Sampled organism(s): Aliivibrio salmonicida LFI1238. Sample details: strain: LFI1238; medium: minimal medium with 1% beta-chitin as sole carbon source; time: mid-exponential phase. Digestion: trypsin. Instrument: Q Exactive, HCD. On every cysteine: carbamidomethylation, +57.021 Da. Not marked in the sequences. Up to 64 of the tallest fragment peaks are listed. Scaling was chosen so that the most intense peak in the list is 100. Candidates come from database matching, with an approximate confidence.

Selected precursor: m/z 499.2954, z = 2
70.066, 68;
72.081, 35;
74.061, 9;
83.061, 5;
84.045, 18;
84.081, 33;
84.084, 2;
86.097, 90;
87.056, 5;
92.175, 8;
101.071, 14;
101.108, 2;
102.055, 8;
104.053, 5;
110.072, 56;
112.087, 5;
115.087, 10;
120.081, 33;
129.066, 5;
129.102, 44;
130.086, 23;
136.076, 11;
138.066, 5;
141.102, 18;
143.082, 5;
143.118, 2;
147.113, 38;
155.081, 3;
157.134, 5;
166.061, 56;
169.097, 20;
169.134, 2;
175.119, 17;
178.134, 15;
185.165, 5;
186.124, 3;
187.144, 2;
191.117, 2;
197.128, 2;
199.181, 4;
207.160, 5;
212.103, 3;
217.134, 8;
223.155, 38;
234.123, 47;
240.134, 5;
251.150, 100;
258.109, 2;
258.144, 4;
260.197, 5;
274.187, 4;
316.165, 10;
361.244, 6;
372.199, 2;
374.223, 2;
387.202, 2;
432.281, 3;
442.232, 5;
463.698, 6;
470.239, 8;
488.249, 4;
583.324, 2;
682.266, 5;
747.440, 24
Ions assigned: 147.113 y1, 260.197 y2, 361.244 y3, 432.281 y4, 747.440 y7, 374.223 y7(2+), 251.150 b2, 129.102 y1-18, 130.086 y1-17, 223.155 a2, 141.102 int PA-28, 169.097 int PA, 316.165 int PAF, 387.202 int PAFA, 488.249 int PAFAT, 70.066 imm. P, 74.061 imm. T, 84.081 imm. K-17, 86.097 imm. L/I, 101.108 imm. K, 110.072 imm. H, 120.081 imm. F
Best match: LHPAFATLK (prob. 99%)
Calculated mass: 996.5757 Da
Error: +0.6 ppm
Bonds covered: 5 of 8
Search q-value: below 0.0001
Protein: Exported protein (VSAL_I0356, B6EL36)
Taxon: Aliivibrio salmonicida